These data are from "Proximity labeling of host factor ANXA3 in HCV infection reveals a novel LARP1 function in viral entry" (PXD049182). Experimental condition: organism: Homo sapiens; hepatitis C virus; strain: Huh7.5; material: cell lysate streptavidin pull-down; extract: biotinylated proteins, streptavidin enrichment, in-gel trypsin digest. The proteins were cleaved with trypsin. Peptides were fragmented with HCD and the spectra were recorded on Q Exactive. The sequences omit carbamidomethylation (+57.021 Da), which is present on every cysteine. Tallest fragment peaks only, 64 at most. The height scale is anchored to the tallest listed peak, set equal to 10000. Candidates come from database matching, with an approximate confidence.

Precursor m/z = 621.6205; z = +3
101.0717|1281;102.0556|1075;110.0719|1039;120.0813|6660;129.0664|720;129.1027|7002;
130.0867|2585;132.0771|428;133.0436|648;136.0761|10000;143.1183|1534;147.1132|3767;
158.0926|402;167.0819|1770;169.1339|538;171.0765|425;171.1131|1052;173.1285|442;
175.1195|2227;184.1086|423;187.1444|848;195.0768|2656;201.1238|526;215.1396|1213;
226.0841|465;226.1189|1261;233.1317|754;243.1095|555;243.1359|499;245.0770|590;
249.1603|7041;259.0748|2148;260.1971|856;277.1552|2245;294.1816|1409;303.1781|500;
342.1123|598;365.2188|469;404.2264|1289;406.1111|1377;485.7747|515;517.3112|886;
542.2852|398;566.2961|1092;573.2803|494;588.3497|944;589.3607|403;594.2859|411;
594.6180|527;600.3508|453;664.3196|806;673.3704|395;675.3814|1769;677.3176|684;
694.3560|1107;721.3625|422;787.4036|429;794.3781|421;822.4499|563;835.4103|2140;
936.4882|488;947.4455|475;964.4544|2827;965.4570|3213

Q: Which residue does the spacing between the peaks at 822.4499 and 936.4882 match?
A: It works out to 114.0383, which fits asparagine (N) (residue mass 114.0429).

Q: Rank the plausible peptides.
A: QM[Oxidation]M[Oxidation]IDEFNKQSNAFK - 99%

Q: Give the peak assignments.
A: y1+ = 147.11 | y2+ = 294.18 | y3+ = 365.22 | y5+ = 566.30 | y6+ = 694.36 | y7+ = 822.45 | y8+ = 936.49 | y9++ = 542.29 | y11++ = 664.32 | y13++ = 794.38 | y1-H2O+ = 129.10 | y1-NH3+ = 130.09 | y2-NH3+ = 277.16 | b2-NH3+ = 259.07 | b3-NH3+ = 406.11 | a1+ = 101.07 | imm(E) = 102.06 | imm(F) = 120.08

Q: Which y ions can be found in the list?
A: y1, y2, y3, y5, y6, y7, y8, y9, y11 and y13.

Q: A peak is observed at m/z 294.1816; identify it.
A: The annotation at m/z 294.1816 is y2+, which stands for the last 2 residues (FK), charge 1+.